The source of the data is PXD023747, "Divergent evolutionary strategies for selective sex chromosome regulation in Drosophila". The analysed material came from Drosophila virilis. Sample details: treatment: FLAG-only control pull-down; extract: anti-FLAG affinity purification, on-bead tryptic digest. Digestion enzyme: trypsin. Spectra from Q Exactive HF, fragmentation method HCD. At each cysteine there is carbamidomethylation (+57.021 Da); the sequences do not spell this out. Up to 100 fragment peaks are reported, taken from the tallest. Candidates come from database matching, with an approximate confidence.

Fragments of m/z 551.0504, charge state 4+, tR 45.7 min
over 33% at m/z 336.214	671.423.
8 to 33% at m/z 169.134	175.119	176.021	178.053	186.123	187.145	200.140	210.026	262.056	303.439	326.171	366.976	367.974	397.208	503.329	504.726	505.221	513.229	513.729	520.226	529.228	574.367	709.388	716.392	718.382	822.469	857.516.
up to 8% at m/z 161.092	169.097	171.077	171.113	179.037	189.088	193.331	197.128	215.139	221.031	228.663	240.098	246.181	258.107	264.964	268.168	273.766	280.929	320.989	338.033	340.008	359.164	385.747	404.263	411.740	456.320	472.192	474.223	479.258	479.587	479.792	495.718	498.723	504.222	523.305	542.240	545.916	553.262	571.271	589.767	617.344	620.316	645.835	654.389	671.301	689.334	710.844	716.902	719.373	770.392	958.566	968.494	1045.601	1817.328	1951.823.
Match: AKPVEASSPTSTSTSVPAVTKR, 0.99
Theoretical neutral mass: 2200.1699 Da
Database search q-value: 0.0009
Species: Drosophila virilis
Measured neutral mass: 2200.172 Da
Stretches of unproven order: A1-K2, P3-S8, P9-T10, S11-T12, T20-K21
Ions assigned: 175.119 y1, 200.140 b2, 268.168 int(VPA), 326.171 int(PVE), 336.214 y6++, 385.747 y7++, 397.208 int(PVEA), 404.263 y3, 474.223 int(PTSTS), 479.792 y9++, 503.329 y4, 523.305 y10++, 571.271 int(PVEASS), 574.367 y5, 617.344 y12++, 654.389 y6-NH3, 671.423 y6, 716.392 y14++, 857.516 y8, 958.566 y9, 968.494 b10, 1045.601 y10